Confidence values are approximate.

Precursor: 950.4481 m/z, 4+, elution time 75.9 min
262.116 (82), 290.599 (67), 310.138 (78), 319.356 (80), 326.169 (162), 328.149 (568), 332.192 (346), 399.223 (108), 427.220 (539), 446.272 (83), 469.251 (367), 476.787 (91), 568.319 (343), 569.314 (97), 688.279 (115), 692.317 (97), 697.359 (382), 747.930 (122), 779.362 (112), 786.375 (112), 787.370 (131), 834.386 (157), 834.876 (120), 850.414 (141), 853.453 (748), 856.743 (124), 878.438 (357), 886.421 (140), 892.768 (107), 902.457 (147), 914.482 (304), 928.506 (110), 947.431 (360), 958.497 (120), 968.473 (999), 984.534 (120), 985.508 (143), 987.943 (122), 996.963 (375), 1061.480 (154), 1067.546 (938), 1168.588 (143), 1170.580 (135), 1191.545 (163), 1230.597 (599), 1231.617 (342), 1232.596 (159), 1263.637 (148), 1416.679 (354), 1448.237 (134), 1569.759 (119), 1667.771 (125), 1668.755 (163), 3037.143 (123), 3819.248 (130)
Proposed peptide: TPEVTC[Carbamidomethyl]VVVDVSHEDPEVQFNWYVDGVEVHNAK as its M+1 isotope - likely; alternatively TPEVTC[Carbamidomethyl]VVVDVSHEDPEVQ[Deamidated]FNWYVDGVEVHNAK - long shot; alternatively TPEVTC[Carbamidomethyl]VVVDVSHEDPEVQFN[Deamidated]WYVDGVEVHNAK - long shot
From protein: Immunoglobulin heavy constant gamma 2 (IGHG2, P01859)
Species: Homo sapiens
Neutral mass: 3797.763 Da (M+1 peak)
Identified fragments, assuming the first: y9 = 968.473 | y10 = 1067.546 | y8 = 853.453 | y11 = 1230.597 | b3 = 328.149 | b4 = 427.220 | y6 = 697.359 | b18^2+ = 996.963 | y4 = 469.251 | b17^2+ = 947.431 | y12 = 1416.679 | y3 = 332.192 | y5 = 568.319 | b21^2+ = 1191.545 | internal PEV = 326.169 | b15^2+ = 834.386 | b9 = 985.508 | b8 = 886.421 | b7 = 787.370 | b15 = 1667.771 | b18-H2O^2+ = 987.943 | a4 = 399.223 | internal FN = 262.116 | b3-H2O = 310.138

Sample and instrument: Species of origin: Homo sapiens. Sample details: material: urine; method: MStern blot, Q Exactive, 75 min gradient, DDA. Digestion was done with trypsin. MS/MS fragmentation: HCD.